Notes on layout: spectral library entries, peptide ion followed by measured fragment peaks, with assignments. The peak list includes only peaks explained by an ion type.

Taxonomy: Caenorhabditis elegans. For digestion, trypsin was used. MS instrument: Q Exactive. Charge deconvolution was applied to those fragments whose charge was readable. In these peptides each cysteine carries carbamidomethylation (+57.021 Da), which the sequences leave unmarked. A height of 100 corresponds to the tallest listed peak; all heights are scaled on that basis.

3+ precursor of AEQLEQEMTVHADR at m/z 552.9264
173.0917 100 a2
175.1188 78 y1
201.0871 43 b2
329.1451 33 b3
361.1811 18 y3
480.2274 25 y4-H2O
498.2429 77 y4
535.2423 87 y9-NH3²⁺
543.7530 22 y9²⁺
597.3004 15 y5
698.3575 20 y6
829.4067 28 y7
958.4363 43 y8
Assignment confidence: almost certain, 99%